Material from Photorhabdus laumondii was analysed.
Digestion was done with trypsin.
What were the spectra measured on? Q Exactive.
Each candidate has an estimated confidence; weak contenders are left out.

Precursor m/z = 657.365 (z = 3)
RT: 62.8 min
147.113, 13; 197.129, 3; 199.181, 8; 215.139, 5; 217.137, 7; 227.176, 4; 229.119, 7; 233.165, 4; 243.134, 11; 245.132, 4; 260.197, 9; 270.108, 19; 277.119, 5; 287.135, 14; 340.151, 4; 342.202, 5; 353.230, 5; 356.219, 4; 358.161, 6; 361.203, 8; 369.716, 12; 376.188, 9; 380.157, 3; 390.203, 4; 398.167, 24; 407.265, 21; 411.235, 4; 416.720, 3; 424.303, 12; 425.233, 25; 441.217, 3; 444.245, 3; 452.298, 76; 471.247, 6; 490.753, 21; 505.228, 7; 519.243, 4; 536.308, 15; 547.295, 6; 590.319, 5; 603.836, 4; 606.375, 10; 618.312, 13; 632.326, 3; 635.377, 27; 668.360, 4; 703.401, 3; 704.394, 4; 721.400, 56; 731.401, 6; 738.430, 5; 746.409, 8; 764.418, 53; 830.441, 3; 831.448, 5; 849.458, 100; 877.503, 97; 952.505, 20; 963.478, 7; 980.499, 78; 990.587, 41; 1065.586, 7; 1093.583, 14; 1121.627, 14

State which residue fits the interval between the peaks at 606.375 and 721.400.
The interval measures 115.025 and matches aspartate (D), residue mass 115.027.

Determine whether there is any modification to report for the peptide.
Nope.

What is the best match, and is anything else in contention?
RPVVPGDQMILEVEFIK (confidence 0.99)

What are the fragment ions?
- y1, 147.113
- y2, 260.197
- y3, 407.265
- y4, 536.308
- y5, 635.377
- y6, 764.418
- y7, 877.503
- y8, 990.587
- y9, 1121.627
- b3, 353.230
- b4, 452.298
- b6, 606.375
- b7, 721.400
- b7(2+), 361.203
- b8, 849.458
- b8(2+), 425.233
- b9, 980.499
- b9(2+), 490.753
- b10, 1093.583
- b10(2+), 547.295
- b11(2+), 603.836
- b12(2+), 668.360
- y6-H2O, 746.409
- b8-H2O, 831.448
- b8-NH3(2+), 416.720
- b9-NH3, 963.478
- a4, 424.303
- a9, 952.505
- a10, 1065.586
- int(PV), 197.129
- int(IL-CO), 199.181
- int(LE-CO), 215.139
- int(MI-CO), 217.137
- int(IL), 227.176
- int(EV), 229.119
- int(LE), 243.134
- int(MI), 245.132
- int(PGD), 270.108
- int(EF), 277.119
- int(EVE-H2O), 340.151
- int(LEV), 342.202
- int(ILE), 356.219
- int(EVE), 358.161
- int(VEF), 376.188
- int(EFI), 390.203
- int(PGDQ), 398.167
- int(LEVE), 471.247
- int(EVEF), 505.228

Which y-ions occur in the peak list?
y1, y2, y3, y4, y5, y6, y7, y8 and y9.

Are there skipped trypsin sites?
It has none.

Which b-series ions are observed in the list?
b3, b4, b6, b7, b8, b9, b10, b11 and b12.